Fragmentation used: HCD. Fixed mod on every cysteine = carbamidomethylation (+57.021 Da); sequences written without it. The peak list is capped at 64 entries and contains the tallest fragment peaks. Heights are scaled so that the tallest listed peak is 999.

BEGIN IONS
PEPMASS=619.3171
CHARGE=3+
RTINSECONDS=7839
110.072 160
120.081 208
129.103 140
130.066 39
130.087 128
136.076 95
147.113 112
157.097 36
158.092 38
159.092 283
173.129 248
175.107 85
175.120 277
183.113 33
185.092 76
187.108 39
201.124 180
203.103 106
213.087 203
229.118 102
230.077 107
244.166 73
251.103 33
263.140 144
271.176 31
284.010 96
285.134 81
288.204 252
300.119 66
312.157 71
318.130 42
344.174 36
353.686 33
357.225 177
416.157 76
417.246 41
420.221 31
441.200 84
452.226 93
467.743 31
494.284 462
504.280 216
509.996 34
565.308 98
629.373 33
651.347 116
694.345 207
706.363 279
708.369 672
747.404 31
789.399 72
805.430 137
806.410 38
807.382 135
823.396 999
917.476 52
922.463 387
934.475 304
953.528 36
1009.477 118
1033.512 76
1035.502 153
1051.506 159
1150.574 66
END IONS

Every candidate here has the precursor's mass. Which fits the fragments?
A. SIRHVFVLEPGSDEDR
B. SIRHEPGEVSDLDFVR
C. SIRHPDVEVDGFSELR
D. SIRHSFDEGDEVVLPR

(C)
The number of matched b and y ions is 4 for A, 4 for B, 18 for C and 4 for D.

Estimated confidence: very strong, 99%
Peak identities:
imm. H 110.072
imm. F 120.081
y1-NH3 158.092
a2 173.129
y1 175.120
b2-H2O 183.113
int(PD-CO) 185.092
b2 201.124
int(PD) 213.087
int(VE) 229.118
y2-NH3 271.176
y2 288.204
int(PDV) 312.157
b6++ 353.686
b3 357.225
y3 417.246
int(PDVE) 441.200
b8++ 467.743
b4 494.284
y4 504.280
y5 651.347
b6 706.363
y6 708.369
b7 805.430
y7 823.396
y8 922.463
b8 934.475
y9 1051.506
y10 1150.574